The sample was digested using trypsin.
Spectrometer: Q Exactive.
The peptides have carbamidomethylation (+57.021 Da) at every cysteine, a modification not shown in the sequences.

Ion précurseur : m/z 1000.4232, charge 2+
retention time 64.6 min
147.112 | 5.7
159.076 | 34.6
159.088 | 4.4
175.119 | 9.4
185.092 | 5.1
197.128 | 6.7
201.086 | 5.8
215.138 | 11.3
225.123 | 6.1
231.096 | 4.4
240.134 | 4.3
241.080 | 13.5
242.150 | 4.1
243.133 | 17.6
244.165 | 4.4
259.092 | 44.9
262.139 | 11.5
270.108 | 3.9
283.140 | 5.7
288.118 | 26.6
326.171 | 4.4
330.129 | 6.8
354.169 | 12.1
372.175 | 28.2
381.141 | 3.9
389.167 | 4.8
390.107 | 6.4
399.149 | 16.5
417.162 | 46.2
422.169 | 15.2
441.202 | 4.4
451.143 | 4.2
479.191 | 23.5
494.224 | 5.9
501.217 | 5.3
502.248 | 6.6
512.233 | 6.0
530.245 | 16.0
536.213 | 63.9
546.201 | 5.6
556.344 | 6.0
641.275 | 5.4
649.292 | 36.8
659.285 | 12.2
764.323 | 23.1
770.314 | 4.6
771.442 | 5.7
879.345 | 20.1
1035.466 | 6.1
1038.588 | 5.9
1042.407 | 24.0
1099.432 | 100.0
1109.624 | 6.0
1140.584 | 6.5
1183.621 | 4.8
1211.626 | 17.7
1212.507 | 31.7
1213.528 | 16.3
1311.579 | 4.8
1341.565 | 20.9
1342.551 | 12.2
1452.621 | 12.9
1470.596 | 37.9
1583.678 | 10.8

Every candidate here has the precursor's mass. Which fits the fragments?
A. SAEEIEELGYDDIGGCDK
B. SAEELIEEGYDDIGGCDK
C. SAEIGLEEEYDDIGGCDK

Chosen: A (SAEEIEELGYDDIGGCDK). The matched b and y ions number 19 for A, 16 for B and 11 for C.

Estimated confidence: 99%
Fragment assignments:
1099.432	y(10)
536.213	y(5)
417.162	b(4)
259.092	internal-EE
1470.596	y(13)
649.292	y(6)
159.076	b(2)
1212.507	y(11)
372.175	internal-EEI
288.118	b(3)
1042.407	y(9)
479.191	y(4)
764.323	y(7)
1341.565	y(12)
879.345	y(8)
243.133	internal-EI
399.149	b(4)-H2O
530.245	b(5)
422.169	y(3)
241.080	internal-EE-H2O
659.285	b(6)
262.139	y(2)
215.138	internal-EI-CO
1583.678	y(14)
330.129	internal-AEE
502.248	a(5)
390.107	internal-GGCD
225.123	internal-EI-H2O
512.233	b(5)-H2O
201.086	internal-AE
147.112	y(1)
641.275	b(6)-H2O
501.217	internal-EEIE
389.167	a(4)
770.314	b(7)-H2O
231.096	internal-EE-CO
451.143	internal-GYDD
270.108	b(3)-H2O